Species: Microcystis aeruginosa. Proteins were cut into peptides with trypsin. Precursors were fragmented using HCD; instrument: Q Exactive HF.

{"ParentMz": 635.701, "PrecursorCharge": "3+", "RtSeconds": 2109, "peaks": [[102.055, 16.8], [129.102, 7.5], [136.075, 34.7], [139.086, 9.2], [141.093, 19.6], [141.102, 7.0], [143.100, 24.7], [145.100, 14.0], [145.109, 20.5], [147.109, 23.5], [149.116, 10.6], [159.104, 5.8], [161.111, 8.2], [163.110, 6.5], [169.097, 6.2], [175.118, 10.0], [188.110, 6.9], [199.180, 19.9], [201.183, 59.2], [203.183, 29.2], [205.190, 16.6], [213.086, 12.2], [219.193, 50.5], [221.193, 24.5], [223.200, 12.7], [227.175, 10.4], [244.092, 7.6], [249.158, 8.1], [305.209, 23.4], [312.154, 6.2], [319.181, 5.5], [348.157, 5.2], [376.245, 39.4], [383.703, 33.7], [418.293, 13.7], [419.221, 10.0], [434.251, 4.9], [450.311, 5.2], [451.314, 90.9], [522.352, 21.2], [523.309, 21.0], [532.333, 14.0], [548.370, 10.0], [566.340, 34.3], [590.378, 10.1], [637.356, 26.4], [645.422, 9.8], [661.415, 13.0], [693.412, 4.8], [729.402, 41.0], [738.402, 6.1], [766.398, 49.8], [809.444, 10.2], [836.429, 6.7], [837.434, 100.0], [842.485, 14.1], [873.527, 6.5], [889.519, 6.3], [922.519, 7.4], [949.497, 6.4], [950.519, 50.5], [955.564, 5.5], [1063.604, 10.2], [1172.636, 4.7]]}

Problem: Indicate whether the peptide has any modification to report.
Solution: Yes, this peptide has an iTRAQ 8-plex tag on the N-terminus and an iTRAQ 8-plex tag on K11.

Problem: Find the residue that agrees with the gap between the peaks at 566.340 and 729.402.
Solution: Spacing 163.062 -> tyrosine (Y), residue mass 163.063.

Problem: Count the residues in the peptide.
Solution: A total of 11 residues.

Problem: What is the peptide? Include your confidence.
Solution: [+304.2054]-AFNEAIIIYDK[+304.2054]
P(correct): 99%

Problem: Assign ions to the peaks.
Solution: 837.434 is b5; 451.314 is y1; 950.519 is b6; 766.398 is b4; 729.402 is y3; 376.245 is b1; 136.075 is imm Y; 566.340 is y2; 637.356 is b3; 305.209 is tag ion; 523.309 is b2; 199.180 is internal II-CO; 102.055 is imm E; 842.485 is y4; 227.175 is internal II; 1063.604 is b7; 809.444 is a5; 244.092 is internal NE; 922.519 is a6; 738.402 is a4; 955.564 is y5

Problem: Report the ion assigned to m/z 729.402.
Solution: Ion: y3. m/z: 729.402. Corresponds to the last 3 residues (YDK), charge 1+.

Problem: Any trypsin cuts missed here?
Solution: There are none.